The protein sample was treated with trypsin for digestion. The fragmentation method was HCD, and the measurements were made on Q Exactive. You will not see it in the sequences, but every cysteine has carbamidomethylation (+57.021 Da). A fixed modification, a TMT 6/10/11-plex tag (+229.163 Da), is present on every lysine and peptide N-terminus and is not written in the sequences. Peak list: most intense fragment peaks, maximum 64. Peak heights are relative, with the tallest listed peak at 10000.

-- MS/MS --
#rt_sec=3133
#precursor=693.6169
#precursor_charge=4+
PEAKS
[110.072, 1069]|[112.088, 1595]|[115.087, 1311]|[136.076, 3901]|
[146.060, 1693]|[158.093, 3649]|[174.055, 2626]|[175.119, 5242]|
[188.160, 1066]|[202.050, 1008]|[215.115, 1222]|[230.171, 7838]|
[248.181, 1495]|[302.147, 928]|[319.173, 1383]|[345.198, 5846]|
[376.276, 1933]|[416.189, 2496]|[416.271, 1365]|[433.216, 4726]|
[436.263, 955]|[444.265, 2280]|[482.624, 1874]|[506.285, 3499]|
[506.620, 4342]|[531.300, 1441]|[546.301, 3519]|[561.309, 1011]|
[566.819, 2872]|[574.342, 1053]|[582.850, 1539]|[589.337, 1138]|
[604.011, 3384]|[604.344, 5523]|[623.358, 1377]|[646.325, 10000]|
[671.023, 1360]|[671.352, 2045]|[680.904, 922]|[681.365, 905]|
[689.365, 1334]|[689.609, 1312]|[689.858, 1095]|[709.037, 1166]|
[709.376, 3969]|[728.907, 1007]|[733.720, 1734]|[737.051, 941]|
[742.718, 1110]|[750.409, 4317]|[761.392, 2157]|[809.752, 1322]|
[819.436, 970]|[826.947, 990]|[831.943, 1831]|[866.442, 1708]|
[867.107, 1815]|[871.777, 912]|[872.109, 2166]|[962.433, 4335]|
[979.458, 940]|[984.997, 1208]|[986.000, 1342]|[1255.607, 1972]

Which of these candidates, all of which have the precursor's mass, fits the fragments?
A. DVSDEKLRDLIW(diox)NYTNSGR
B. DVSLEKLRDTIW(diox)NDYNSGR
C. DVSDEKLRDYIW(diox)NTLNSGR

Candidate C. b and y ions matched to peaks: 14 for A, 8 for B and 20 for C.

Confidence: fairly high, 90%
Labelled peaks: 112.088 (R-17 immonium), 136.076 (Y immonium), 158.093 (y1-17), 175.119 (y1), 215.115 (y2-17), 230.171 (whole tag), 302.147 (y3-17), 319.173 (y3), 345.198 (b1), 416.189 (y4-17), 416.271 (a2), 433.216 (y4), 444.265 (b2), 506.285 (b9(3+)), 506.620 (b9(3+)+i), 531.300 (b3), 546.301 (y5), 566.819 (b6(2+)), 623.358 (b7(2+)), 646.325 (b4), 671.023 (b12(3+)), 671.352 (b12(3+)+i), 689.365 (prec-17(4+)), 709.037 (b13(3+)), 709.376 (y15(3+)), 742.718 (b14(3+)), 750.409 (b9-17(2+)), 761.392 (y7), 809.752 (y18(3+)), 831.943 (b10-17(2+)), 866.442 (b18(3+)), 962.433 (y8-17), 979.458 (y8), 1255.607 (y10)